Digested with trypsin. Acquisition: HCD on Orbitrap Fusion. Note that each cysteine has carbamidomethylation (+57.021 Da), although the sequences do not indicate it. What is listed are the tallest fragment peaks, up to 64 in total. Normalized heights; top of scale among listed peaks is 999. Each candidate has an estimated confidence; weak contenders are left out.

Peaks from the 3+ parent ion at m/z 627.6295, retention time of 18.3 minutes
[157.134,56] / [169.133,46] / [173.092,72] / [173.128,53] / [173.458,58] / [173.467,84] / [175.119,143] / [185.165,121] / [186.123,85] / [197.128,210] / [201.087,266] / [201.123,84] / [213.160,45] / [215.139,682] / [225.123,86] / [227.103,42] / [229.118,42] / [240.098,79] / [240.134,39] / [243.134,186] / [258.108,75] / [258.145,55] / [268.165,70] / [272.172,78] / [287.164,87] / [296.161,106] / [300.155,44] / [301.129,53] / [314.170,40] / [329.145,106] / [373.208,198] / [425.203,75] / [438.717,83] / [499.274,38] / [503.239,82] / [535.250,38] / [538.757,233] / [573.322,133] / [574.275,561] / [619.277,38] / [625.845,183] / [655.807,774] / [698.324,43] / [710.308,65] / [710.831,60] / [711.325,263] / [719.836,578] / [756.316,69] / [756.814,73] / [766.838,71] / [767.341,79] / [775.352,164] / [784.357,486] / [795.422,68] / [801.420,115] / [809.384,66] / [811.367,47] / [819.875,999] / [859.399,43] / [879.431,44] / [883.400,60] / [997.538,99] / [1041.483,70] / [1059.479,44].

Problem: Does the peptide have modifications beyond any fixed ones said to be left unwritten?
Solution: No reportable modification.

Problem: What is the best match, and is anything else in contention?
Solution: ELAEQYAAETSDQNRR
Confidence: 99%
Alternatives: none

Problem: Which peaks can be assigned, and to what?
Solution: 173.092 (int AE-CO) | 175.119 (y1) | 201.087 (int AE) | 215.139 (a2) | 225.123 (b2-H2O) | 240.098 (int EQ-H2O) | 243.134 (b2) | 258.108 (int EQ) | 287.164 (y4^2) | 296.161 (b3-H2O) | 314.170 (b3) | 329.145 (int AEQ) | 425.203 (b4-H2O) | 438.717 (y7^2) | 503.239 (y8^2) | 538.757 (y9^2) | 573.322 (y4) | 574.275 (y10^2) | 655.807 (y11^2) | 710.831 (y12-H2O^2) | 711.325 (y12-NH3^2) | 719.836 (y12^2) | 775.352 (y13-H2O^2) | 784.357 (y13^2) | 811.367 (y14-NH3^2) | 819.875 (y14^2) | 1059.479 (y9-NH3)

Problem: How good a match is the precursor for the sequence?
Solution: m/z calculated: 627.6293. Resulting error: +0.3 ppm.

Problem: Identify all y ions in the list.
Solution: y1, y4, y7, y8, y9, y10, y11, y12, y13 and y14.

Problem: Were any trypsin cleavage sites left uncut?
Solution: 1 in total, after R15.

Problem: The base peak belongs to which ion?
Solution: The identity of the m/z 819.875 peak is y14^2: the last 14 residues (AEQYAAETSDQNRR), charge 2+.